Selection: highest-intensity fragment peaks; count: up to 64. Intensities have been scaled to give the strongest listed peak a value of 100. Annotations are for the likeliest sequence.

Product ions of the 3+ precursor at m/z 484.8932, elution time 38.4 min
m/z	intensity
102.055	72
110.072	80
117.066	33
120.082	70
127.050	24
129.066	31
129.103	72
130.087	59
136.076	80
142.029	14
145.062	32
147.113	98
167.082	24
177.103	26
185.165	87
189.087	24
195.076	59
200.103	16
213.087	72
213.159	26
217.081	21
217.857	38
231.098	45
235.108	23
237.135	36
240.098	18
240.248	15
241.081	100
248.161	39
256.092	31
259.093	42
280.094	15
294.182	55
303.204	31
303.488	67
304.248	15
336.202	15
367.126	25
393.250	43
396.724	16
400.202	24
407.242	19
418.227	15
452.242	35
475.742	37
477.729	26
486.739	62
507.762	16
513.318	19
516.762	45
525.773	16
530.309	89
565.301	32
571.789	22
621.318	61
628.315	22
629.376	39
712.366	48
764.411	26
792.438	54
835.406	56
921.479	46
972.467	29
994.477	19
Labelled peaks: 102.055 is a1 | 110.072 is imm H | 117.066 is int(GS-CO) | 120.082 is imm F | 127.050 is int(GS-H2O) | 129.103 is y1-H2O | 130.087 is y1-NH3 | 136.076 is imm Y | 145.062 is int(GS) | 147.113 is y1 | 189.087 is int(SE-CO) | 217.081 is int(SE) | 231.098 is a2 | 237.135 is int(VH) | 241.081 is b2-H2O | 259.093 is b2 | 294.182 is y2 | 336.202 is int(VHV) | 393.250 is y3 | 396.724 is y6 2+ | 452.242 is y7-H2O 2+ | 516.762 is y8-H2O 2+ | 525.773 is y8 2+ | 530.309 is y4 | 629.376 is y5 | 792.438 is y6 | 921.479 is y7
Candidate peptides:
#1 EEGSEEYVHVFK: 99%
Modifications: none | Chemical formula: C65H93N15O23 | Calculated monoisotopic mass: 1451.6569 Da | Error: +0.6 ppm | Matched intensity: 53% | Bonds covered: 9 of 11 | Neutral mass: 1451.658 Da

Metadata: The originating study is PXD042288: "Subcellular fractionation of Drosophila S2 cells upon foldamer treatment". Species: Drosophila melanogaster. The sample: material: cultured cells; medium: Schneider's Drosophila medium; time: 48 h. Cleaved with trypsin. Acquisition details: instrument Q Exactive HF, fragmentation HCD.